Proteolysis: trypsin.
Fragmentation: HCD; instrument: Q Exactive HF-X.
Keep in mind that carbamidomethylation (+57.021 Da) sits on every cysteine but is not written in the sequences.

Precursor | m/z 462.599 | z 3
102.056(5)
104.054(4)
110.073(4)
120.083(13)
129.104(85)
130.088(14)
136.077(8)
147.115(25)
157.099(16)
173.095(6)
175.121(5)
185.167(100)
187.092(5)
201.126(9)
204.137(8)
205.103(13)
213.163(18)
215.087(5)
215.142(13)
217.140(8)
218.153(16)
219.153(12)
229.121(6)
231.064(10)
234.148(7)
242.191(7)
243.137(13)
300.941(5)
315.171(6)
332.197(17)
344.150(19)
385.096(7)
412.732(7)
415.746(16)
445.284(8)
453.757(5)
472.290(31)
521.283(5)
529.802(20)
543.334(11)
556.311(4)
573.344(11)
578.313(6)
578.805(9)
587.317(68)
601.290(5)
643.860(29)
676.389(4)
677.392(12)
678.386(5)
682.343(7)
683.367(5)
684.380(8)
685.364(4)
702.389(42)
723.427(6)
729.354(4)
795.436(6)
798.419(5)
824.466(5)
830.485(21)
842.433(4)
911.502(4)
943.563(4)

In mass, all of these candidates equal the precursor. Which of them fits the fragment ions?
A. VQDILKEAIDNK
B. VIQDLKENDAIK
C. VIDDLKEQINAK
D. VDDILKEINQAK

The peptide is VIDDLKEQINAK (C).

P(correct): 99%
Peak assignments: imm E (102.056); y1-H2O (129.104); y1-NH3 (130.088); y1 (147.115); a2 (185.167); y2-NH3 (201.126); b2 (213.163); y2 (218.153); internal ID (229.121); internal DD (231.064); internal LK (242.191); y3-NH3 (315.171); y3 (332.197); internal IDD (344.150); y7²⁺ (415.746); y4 (445.284); y8²⁺ (472.290); y9²⁺ (529.802); y5-NH3 (556.311); y5 (573.344); y10-H2O²⁺ (578.313); y10-NH3²⁺ (578.805); y10²⁺ (587.317); y11²⁺ (643.860); y6-H2O (684.380); y6-NH3 (685.364); y6 (702.389); b7-H2O (795.436); y7 (830.485); y8 (943.563)